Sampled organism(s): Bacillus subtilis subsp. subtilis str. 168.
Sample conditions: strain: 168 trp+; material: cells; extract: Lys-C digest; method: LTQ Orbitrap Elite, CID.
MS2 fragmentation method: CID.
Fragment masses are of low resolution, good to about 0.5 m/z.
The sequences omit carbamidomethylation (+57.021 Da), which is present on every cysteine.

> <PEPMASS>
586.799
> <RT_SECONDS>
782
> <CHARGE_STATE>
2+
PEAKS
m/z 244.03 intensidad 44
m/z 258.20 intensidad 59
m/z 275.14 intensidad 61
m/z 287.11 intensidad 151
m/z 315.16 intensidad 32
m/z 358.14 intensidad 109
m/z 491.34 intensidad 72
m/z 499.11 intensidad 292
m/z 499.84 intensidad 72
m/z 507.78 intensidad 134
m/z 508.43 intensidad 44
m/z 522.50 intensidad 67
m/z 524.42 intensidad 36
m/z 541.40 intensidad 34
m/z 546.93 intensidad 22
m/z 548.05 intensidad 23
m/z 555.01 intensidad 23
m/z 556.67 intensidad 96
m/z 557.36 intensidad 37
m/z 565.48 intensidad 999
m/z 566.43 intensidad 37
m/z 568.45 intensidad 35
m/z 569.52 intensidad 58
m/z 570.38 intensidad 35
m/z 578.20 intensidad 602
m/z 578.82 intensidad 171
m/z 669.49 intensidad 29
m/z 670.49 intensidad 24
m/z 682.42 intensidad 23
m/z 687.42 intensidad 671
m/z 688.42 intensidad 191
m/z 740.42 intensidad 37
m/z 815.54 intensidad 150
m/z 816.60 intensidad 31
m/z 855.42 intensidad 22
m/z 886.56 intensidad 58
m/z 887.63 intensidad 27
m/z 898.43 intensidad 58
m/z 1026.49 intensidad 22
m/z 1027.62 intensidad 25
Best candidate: [Carbamyl]-DQAKPVSEQK
P(correct): 0.85
Modifications: carbamylation on the N-terminus
Molecular formula: C48H81N15O19
Monoisotopic mass: 1171.5833 Da
Share of listed intensity explained: 52%
Cleavages seen: 7 of 9
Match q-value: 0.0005
From protein: Dihydrolipoyllysine-residue acetyltransferase component of acetoin cleaving system (acoC, O31550)
Observed mass: 1171.583 Da
Residues the ladder does not order: P5-V6, S7-E8
Peak identities:
mz,ion
687.42,y(6)
578.20,p-H2O 2+
688.42,y(6) 13C
287.11,b(2)
815.54,y(7)
507.78,y(9) 2+
358.14,b(3)
491.34,y(4)
275.14,y(2)
258.20,y(2)-NH3
898.43,b(8)
886.56,y(8)
816.60,y(7) 13C
669.49,y(6)-H2O
887.63,y(8) 13C
682.42,b(6)
1026.49,b(9)